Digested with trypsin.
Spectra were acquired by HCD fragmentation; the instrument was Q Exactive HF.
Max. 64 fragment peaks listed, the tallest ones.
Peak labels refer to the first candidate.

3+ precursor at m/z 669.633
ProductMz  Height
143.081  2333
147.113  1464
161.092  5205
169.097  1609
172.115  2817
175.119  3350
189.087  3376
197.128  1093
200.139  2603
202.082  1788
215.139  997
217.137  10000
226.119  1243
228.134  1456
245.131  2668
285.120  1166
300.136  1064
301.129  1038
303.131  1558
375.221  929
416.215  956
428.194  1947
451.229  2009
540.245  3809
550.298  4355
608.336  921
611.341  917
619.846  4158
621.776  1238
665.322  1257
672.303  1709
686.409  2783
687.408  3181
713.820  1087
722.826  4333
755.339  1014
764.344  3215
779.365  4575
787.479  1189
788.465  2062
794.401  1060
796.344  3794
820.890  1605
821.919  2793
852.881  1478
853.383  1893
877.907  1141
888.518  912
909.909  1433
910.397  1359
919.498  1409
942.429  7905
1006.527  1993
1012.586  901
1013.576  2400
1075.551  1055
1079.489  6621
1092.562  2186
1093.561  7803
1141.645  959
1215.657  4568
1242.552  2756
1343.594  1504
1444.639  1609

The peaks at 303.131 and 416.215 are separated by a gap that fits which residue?
The gap equals 113.084 and corresponds to leucine or isoleucine (L/I), which has a residue mass of 113.084.

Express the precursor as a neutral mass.
From (m/z − 1.00728) × 3 we get 2005.877 Da.

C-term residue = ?
Arginine, symbol R.

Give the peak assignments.
y(7): 942.429
y(8): 1079.489
a(2): 161.092
y(6): 779.365
y(4): 550.298
y(11)++: 722.826
y(8)++: 540.245
y(12)++: 796.344
b(2): 189.087
y(1): 175.119
y(12)-CH4SO++: 764.344
y(9): 1242.552
internal-NL-CO: 200.139
y(3): 451.229
y(13)++ 13C: 853.383
internal-SN: 202.082
y(10)++: 672.303
y(11): 1444.639
y(13)-CH4SO++: 820.890
b(3): 303.131
y(10): 1343.594
y(13)++: 852.881
internal-NL: 228.134
y(14)++: 909.909
b(8)-H2O: 910.397
y(5): 665.322
y(3)++: 226.119
y(9)++: 621.776
b(3)-H2O: 285.120
y(14)-CH4SO++: 877.907
y(11)-H2O++: 713.820
internal-YH: 301.129
b(4): 416.215

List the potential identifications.
TSNLM[Oxidation]TTYHYNDVFER (prob. 0.99)

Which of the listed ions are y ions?
y1, y3, y4, y5, y6, y7, y8, y9, y10, y11, y12, y13 and y14.

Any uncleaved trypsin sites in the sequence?
Zero missed sites.

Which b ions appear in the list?
b2, b3 and b4.

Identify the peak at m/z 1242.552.
m/z 1242.552 corresponds to y(9), i.e. the last 9 residues (YHYNDVFER), charge 1+.